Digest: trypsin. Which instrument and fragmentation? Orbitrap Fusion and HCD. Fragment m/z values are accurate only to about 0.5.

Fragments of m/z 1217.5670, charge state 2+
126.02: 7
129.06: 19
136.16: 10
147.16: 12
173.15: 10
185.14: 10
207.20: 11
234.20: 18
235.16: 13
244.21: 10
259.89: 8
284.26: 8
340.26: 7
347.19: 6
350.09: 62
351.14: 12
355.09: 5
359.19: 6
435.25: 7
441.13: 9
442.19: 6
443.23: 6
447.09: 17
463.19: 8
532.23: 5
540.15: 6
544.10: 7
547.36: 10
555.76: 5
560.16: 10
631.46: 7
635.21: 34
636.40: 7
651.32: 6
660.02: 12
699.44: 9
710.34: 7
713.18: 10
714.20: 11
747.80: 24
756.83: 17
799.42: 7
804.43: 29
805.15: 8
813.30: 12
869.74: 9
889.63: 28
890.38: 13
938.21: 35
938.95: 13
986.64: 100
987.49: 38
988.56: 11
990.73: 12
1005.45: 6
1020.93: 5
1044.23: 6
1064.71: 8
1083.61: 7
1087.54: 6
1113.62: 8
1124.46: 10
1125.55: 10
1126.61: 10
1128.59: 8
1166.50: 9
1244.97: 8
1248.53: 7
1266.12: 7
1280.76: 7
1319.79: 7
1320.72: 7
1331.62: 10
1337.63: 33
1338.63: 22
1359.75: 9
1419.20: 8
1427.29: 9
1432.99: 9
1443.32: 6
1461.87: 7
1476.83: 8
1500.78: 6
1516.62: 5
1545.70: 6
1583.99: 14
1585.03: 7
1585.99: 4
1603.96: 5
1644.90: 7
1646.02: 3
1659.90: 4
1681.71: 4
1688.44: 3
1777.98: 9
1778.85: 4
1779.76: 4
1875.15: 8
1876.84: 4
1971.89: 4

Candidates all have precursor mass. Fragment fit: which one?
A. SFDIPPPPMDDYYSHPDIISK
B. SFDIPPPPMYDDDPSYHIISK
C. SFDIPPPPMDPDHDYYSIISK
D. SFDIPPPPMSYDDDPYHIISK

SFDIPPPPMDPDHDYYSIISK, listed as C. Matched b and y fragment ions: 17 for A, 16 for B, 21 for C and 17 for D.

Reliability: firm
Ions assigned: 147.16 -> y1; 234.20 -> y2; 347.19 -> y3; 547.36 -> y5; 710.34 -> y6; 988.56 -> y8; 1125.55 -> y9; 1337.63 -> y11; 1777.98 -> y15; 889.63 -> y15²⁺; 938.21 -> y16²⁺; 1971.89 -> y17; 986.64 -> y17²⁺; 235.16 -> b2; 350.09 -> b3; 463.19 -> b4; 560.16 -> b5; 129.06 -> y1-H2O; 443.23 -> y4-NH3; 1319.79 -> y11-H2O; 1320.72 -> y11-NH3; 207.20 -> a2; 435.25 -> a4; 532.23 -> a5; 136.16 -> Y immonium; 351.14 -> b3+i; 1338.63 -> y11+i; 1778.85 -> y15+i